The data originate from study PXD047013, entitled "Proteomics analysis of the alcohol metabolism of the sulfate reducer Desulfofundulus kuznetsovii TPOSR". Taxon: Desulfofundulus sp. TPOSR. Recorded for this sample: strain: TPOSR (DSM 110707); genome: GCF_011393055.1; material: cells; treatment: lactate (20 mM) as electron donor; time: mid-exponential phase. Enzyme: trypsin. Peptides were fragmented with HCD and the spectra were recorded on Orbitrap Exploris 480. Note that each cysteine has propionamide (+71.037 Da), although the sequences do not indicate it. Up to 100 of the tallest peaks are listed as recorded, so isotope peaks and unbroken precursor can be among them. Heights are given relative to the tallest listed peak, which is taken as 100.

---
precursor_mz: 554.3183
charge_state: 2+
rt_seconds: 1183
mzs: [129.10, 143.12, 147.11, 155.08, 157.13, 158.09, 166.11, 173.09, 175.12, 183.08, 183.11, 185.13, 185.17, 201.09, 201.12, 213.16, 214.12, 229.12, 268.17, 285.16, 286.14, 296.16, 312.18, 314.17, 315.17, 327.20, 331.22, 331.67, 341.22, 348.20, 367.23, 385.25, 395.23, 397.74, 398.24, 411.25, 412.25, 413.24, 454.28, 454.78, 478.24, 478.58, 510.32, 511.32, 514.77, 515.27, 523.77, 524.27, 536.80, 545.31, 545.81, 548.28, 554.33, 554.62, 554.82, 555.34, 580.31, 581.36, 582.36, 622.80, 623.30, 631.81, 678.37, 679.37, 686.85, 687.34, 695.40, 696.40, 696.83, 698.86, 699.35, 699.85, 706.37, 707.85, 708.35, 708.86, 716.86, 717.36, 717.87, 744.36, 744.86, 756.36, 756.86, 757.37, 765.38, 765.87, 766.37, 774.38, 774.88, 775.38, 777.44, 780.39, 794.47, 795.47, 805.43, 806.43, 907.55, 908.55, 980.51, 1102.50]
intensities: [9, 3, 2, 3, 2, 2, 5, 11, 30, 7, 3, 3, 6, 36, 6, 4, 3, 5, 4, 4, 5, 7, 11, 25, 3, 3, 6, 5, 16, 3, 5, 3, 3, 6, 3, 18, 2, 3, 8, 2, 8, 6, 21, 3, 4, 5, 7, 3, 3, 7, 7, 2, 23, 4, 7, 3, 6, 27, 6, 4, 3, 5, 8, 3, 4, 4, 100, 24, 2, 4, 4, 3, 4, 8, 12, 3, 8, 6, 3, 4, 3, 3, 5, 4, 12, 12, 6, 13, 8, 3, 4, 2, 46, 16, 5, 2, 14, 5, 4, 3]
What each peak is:
mz,ion
175.12,y1
312.18,y2
411.25,y3
510.32,y4
581.36,y5
695.40,y6
348.20,y6^2+
794.47,y7
397.74,y7^2+
907.55,y8
454.28,y8^2+
201.09,b2
314.17,b3
413.24,b4
158.09,y1-NH3
678.37,y6-NH3
777.44,y7-NH3
183.08,b2-H2O
296.16,b3-H2O
395.23,b4-H2O
580.31,b6-H2O
173.09,a2
385.25,a4
545.31,prec-H2O^2+
157.13,internal AL-CO
185.13,internal AL
185.17,internal LV-CO
213.16,internal LV
214.12,internal VN
285.16,internal VNA
327.20,internal LVN
398.24,internal ALVN
315.17,b3 isotope
412.25,y3 isotope
454.78,y8^2+ isotope
511.32,y4 isotope
545.81,prec-H2O^2+ isotope
582.36,y5 isotope
679.37,y6-NH3 isotope
696.40,y6 isotope
795.47,y7 isotope
908.55,y8 isotope
Suggested sequence: EALVNAVVHR
Probability: 0.99
Other contenders: n/a
Modifications: none
Mass error: +2.2 ppm
Share of listed intensity explained: 61%
Bond coverage: 8 of 9
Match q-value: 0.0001
Protein match: Histidine kinase (GFC01_09580, A0A6N7IR11)
Residues: 282-291
Residues whose order the peaks leave open: E1-A2